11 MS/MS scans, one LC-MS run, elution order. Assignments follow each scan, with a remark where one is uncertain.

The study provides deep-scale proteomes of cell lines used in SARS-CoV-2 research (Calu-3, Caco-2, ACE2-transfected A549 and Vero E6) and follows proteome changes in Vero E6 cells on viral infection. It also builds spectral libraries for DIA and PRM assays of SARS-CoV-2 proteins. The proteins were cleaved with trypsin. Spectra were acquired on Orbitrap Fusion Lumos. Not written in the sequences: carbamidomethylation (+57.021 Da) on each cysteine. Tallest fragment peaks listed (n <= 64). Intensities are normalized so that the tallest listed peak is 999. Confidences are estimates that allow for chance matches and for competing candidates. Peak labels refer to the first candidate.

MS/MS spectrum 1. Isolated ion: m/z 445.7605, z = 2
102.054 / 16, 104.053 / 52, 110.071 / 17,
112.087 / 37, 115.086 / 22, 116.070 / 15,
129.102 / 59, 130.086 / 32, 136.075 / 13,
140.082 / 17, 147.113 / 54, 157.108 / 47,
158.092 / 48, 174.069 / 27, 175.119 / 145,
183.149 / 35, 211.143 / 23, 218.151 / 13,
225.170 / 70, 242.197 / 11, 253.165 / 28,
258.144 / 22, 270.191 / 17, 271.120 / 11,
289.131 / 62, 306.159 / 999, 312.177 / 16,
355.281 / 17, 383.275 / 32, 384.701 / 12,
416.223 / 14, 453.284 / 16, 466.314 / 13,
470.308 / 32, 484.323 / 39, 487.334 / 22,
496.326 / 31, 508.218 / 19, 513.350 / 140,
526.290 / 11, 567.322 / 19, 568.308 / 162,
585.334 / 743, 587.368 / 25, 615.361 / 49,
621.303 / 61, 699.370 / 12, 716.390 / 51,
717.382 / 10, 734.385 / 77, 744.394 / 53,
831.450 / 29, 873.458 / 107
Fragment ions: {"y1+": 147.113, "b2+": 270.191, "b3+": 383.275, "b4+": 484.323, "b5+": 615.361, "b6+": 744.394, "y1-H2O+": 129.102, "y1-NH3+": 130.086, "y2-H2O+": 258.144, "y6-H2O+": 716.390, "y6-NH3+": 717.382, "b2-NH3+": 253.165, "b4-H2O+": 466.314, "a2+": 242.197, "a3+": 355.281, "a5+": 587.368, "imm. E": 102.054, "imm. M": 104.053, "imm. R-NH3": 112.087}
Ranking:
  RLITMEK (0.90)
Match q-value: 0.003

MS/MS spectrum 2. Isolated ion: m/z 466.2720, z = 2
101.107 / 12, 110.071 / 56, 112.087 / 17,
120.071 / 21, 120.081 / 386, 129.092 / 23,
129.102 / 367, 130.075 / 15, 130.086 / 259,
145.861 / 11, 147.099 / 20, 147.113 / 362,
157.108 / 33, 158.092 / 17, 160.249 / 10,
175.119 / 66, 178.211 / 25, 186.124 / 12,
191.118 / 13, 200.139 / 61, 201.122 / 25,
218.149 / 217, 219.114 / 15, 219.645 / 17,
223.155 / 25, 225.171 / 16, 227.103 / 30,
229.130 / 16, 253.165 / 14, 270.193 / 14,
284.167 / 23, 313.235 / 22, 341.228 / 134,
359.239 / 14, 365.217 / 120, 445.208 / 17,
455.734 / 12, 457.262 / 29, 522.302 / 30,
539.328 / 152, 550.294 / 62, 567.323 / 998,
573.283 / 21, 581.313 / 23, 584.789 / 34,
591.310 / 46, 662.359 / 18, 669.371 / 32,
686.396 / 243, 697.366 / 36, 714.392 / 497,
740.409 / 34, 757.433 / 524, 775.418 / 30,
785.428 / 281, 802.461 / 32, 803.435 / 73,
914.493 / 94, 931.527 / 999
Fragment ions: no assignments
Ranking: unassigned

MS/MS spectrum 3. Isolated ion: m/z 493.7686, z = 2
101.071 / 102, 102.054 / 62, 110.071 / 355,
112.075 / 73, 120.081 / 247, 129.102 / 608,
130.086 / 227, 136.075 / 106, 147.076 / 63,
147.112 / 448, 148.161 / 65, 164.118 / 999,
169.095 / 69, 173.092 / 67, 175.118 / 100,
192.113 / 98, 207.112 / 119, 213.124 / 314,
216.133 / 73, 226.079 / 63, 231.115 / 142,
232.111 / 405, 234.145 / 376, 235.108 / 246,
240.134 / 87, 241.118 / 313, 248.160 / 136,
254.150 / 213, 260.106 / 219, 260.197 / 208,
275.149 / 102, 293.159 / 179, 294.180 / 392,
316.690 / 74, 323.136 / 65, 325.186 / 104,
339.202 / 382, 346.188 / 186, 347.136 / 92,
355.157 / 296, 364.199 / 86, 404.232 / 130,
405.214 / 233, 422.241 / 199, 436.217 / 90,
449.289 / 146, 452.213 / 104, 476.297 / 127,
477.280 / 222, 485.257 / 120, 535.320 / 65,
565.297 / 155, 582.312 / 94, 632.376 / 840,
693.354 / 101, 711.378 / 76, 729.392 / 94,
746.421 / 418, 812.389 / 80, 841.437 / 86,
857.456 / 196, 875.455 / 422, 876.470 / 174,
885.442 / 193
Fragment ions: no assignments
Ranking: none found

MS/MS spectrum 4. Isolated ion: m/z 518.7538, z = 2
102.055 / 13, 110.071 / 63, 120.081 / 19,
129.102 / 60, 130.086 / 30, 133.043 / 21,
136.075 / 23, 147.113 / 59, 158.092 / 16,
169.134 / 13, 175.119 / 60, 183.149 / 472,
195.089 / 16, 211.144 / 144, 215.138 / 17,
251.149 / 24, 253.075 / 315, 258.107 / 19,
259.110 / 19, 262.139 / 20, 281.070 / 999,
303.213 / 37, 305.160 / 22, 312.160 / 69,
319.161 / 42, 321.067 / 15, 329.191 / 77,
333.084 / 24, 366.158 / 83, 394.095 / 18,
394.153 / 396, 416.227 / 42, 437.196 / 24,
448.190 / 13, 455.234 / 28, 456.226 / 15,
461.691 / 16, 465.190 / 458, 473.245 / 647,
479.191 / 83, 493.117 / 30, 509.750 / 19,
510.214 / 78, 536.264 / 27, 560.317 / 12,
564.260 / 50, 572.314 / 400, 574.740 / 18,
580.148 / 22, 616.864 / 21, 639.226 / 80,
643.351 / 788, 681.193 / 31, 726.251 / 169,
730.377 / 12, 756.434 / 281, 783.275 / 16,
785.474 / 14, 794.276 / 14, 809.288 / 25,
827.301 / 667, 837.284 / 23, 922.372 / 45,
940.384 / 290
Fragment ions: no assignments
Ranking: no peptide assigned

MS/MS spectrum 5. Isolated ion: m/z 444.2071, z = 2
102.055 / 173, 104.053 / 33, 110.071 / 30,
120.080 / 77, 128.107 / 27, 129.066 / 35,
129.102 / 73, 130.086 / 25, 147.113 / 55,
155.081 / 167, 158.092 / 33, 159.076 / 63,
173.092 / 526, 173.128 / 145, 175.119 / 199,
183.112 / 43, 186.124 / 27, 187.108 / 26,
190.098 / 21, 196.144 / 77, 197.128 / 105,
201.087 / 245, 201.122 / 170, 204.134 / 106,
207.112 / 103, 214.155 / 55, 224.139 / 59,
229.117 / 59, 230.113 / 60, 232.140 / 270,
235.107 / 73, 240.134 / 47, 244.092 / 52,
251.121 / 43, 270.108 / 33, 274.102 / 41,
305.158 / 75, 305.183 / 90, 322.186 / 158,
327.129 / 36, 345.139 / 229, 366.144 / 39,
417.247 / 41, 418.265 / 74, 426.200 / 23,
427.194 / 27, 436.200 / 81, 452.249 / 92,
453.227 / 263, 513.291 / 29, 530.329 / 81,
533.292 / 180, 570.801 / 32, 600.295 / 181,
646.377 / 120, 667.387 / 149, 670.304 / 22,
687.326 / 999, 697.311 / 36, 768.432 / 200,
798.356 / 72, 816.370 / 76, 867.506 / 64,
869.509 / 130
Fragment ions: {"y1+": 175.119, "y2+": 322.186, "y3+": 453.227, "y4+": 600.295, "y5+": 687.326, "y6+": 816.370, "b2+": 201.087, "y1-NH3+": 158.092, "y2-NH3+": 305.158, "y3-NH3+": 436.200, "y5-NH3+": 670.304, "y6-H2O+": 798.356, "b3-H2O+": 270.108, "a2+": 173.092, "SF-CO internal": 207.112, "SF internal": 235.107, "imm. E": 102.055, "imm. M": 104.053, "imm. F": 120.080}
Ranking:
  AESFMFR (0.98)
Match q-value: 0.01

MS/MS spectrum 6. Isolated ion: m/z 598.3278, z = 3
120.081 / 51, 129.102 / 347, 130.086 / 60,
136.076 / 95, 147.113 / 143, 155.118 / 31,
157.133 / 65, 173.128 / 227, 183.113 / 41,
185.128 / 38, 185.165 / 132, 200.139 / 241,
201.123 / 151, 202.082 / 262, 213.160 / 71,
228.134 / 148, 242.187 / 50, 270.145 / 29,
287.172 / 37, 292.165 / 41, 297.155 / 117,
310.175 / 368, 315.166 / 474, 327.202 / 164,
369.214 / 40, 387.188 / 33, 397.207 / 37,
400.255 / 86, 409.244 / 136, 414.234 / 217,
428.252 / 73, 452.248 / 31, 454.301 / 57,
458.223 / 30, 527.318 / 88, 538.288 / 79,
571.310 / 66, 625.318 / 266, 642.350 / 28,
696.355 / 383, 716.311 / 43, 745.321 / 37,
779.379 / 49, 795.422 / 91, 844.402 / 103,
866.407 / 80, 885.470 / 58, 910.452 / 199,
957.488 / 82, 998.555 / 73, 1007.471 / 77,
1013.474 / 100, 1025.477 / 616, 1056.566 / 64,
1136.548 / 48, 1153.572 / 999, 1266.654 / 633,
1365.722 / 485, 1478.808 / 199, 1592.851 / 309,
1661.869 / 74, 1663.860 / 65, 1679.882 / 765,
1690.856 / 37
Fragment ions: {"y1+": 147.113, "y2+": 310.175, "y3+": 409.244, "y4+": 538.288, "y5+": 625.318, "y6+": 696.355, "y7+": 795.422, "y8+": 910.452, "y9+": 1025.477, "y10+": 1153.572, "y11+": 1266.654, "y12+": 1365.722, "y13+": 1478.808, "y14+": 1592.851, "y15+": 1679.882, "b2+": 201.123, "b3+": 315.166, "b4+": 428.252, "b5+": 527.318, "b9+": 998.555, "y1-H2O+": 129.102, "y1-NH3+": 130.086, "y2-H2O+": 292.165, "y9-H2O+": 1007.471, "y10-NH3+": 1136.548, "y15-H2O+": 1661.869, "b2-H2O+": 183.113, "b3-H2O+": 297.155, "a2+": 173.128, "a3+": 287.172, "a4+": 400.255, "IV-CO internal": 185.165, "NI-CO internal": 200.139, "SN internal": 202.082, "IV internal": 213.160, "NI internal": 228.134, "IK internal": 242.187, "NIV internal": 327.202, "VASE internal": 387.188, "SNIV internal": 414.234, "KDDV internal": 458.223, "imm. Y": 136.076}
Ranking:
  ISNIVIKDDVASEVYK (0.99)
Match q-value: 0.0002

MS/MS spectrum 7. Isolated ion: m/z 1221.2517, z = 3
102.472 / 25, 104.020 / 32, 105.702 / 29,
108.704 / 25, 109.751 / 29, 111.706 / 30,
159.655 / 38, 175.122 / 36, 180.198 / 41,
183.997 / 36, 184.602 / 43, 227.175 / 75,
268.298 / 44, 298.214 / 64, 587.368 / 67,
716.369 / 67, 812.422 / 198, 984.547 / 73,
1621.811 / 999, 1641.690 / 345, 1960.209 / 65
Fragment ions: no assignments
Ranking: not identified

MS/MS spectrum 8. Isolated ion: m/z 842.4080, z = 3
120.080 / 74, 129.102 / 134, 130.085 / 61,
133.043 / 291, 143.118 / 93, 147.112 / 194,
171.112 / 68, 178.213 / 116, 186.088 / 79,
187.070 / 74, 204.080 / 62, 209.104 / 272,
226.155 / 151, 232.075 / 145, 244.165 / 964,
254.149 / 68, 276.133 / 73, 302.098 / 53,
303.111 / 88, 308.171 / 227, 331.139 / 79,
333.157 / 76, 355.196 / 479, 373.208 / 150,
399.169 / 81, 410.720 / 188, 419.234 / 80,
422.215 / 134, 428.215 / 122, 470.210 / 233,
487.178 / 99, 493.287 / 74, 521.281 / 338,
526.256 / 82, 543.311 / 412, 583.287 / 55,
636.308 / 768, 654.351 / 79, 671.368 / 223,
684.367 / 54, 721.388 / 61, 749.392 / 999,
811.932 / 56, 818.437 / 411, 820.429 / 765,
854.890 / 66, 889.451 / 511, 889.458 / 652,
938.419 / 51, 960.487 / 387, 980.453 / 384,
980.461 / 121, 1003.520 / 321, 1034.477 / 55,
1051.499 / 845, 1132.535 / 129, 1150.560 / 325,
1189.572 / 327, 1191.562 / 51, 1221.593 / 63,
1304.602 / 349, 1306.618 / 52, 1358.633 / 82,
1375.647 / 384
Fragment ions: {"y1+": 147.112, "y2+": 244.165, "y3+": 373.208, "y5+": 543.311, "y6+": 671.368, "y7+": 818.437, "y9+": 1003.520, "y11+": 1189.572, "y12+": 1304.602, "y13+": 1375.647, "b2+": 209.104, "b3+": 308.171, "b4+": 422.215, "b5+": 521.281, "b6+": 636.308, "b7+": 749.392, "b8+": 820.429, "b8++": 410.720, "b9+": 980.461, "b10+": 1051.499, "b10++": 526.256, "b11+": 1150.560, "b12+": 1221.593, "y1-H2O+": 129.102, "y1-NH3+": 130.085, "y2-H2O+": 226.155, "y3-H2O+": 355.196, "y6-NH3+": 654.351, "y13-NH3+": 1358.633, "b10-NH3+": 1034.477, "b11-H2O+": 1132.535, "a5+": 493.287, "AV-CO internal": 143.118, "AV internal": 171.112, "NA internal": 186.088, "AD internal": 187.070, "AC-CO internal": 204.080, "AC internal": 232.075, "FQ internal": 276.133, "DGE internal": 302.098, "ACA internal": 303.111, "NAF internal": 333.157, "VNVD internal": 428.215, "imm. F": 120.080, "imm. C(cam)": 133.043}
Ranking:
  AHVNVDIACAVADGENAFQGLEPK (0.99)
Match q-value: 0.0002

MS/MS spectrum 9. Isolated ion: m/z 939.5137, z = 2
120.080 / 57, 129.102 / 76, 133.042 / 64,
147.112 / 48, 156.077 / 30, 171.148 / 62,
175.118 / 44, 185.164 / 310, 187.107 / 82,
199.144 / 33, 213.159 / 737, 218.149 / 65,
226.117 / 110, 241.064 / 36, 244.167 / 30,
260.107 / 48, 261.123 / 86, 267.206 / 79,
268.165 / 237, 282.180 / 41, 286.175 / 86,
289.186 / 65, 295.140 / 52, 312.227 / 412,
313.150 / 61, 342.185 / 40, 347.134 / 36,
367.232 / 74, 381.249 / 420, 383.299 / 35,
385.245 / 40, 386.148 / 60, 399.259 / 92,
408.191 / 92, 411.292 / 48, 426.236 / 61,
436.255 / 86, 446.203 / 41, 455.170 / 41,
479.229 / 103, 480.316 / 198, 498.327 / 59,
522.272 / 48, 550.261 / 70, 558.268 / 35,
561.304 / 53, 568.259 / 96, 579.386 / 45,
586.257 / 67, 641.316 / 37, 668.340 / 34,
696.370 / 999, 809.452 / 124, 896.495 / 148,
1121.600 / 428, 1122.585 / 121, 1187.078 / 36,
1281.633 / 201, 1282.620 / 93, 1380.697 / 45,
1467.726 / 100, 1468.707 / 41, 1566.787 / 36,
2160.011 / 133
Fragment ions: {"y1+": 147.112, "y2+": 218.149, "y3+": 289.186, "y4+": 436.255, "y6+": 696.370, "y7+": 809.452, "y8+": 896.495, "y10+": 1121.600, "y10++": 561.304, "y11+": 1281.633, "y11++": 641.316, "y12+": 1380.697, "y13+": 1467.726, "y14+": 1566.787, "b2+": 213.159, "b3+": 312.227, "b4+": 411.292, "b5+": 498.327, "y1-H2O+": 129.102, "b5-H2O+": 480.316, "b6-H2O+": 579.386, "a2+": 185.164, "a4+": 383.299, "VV-CO internal": 171.148, "VS internal": 187.107, "VV internal": 199.144, "PQ internal": 226.117, "VC internal": 260.107, "PY internal": 261.123, "VVS-H2O internal": 268.165, "VVS internal": 286.175, "PQS-H2O internal": 295.140, "PQS internal": 313.150, "SVC internal": 347.134, "VVSV internal": 385.245, "CPQ internal": 386.148, "LVVS internal": 399.259, "PYF internal": 408.191, "PQSL internal": 426.236, "VSVC internal": 446.203, "PYFA internal": 479.229, "PYFAA internal": 550.261, "imm. F": 120.080, "imm. C(cam)": 133.042}
Ranking:
  VLVVSVCPQSLPYFAAK (0.99)
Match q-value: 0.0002

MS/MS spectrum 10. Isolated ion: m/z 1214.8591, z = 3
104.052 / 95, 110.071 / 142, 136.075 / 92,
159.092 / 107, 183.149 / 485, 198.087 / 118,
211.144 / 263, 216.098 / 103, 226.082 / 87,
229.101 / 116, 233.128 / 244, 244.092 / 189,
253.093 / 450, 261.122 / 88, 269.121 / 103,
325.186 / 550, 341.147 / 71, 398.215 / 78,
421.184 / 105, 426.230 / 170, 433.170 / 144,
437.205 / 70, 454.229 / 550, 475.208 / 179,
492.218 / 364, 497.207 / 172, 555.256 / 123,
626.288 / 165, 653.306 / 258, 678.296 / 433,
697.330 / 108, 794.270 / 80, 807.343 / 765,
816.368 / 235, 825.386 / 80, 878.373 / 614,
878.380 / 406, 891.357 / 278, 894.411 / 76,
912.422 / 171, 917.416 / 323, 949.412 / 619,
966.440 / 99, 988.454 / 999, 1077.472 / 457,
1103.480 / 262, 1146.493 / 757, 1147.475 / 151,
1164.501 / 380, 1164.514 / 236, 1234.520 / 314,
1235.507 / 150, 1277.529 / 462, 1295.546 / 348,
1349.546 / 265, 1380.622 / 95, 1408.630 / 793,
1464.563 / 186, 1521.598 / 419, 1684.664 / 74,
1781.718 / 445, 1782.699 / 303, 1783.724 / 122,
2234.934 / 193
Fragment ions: no assignments
Ranking: no reliable match

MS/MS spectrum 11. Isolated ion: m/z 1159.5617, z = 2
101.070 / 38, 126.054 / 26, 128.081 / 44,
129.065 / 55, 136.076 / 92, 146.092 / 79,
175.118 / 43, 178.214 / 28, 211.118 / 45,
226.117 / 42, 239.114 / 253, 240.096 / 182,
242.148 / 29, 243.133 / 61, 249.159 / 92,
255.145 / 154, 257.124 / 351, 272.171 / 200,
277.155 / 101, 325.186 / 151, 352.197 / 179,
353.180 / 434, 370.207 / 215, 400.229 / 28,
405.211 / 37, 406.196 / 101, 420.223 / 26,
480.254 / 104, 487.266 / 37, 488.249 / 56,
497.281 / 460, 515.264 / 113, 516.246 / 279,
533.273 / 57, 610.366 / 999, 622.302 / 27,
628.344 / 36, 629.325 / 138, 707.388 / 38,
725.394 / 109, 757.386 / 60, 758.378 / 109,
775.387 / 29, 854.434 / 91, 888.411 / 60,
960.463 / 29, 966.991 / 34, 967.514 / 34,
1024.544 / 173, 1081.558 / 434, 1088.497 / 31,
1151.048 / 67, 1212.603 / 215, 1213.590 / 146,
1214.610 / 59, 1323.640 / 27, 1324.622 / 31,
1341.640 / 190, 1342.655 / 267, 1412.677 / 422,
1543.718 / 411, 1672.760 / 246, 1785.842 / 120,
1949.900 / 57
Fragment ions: {"y1+": 175.118, "y2+": 272.171, "y3+": 400.229, "y4+": 497.281, "y5+": 610.366, "y6+": 725.394, "y7+": 854.434, "y8+": 967.514, "y9+": 1024.544, "y10+": 1081.558, "y11+": 1212.603, "y12+": 1341.640, "y13+": 1412.677, "y14+": 1543.718, "y15+": 1672.760, "y16+": 1785.842, "b2+": 257.124, "b3+": 370.207, "b4+": 533.273, "y2-NH3+": 255.145, "y4-NH3+": 480.254, "y6-H2O+": 707.388, "y12-H2O+": 1323.640, "y12-NH3+": 1324.622, "b2-H2O+": 239.114, "b2-NH3+": 240.096, "b3-H2O+": 352.197, "b3-NH3+": 353.180, "b4-H2O+": 515.264, "b4-NH3+": 516.246, "b5-H2O+": 628.344, "b5-NH3+": 629.325, "b6-H2O+": 757.386, "b9-H2O+": 1088.497, "a1+": 101.070, "parent-NH3++": 1151.048, "PQ internal": 226.117, "QI internal": 242.148, "LE internal": 243.133, "IY-CO internal": 249.159, "IY internal": 277.155, "QIY internal": 405.211, "YLE internal": 406.196, "imm. Y": 136.076}
Ranking:
  QQIYLEMAEMGGLEDLPQPR (0.99)
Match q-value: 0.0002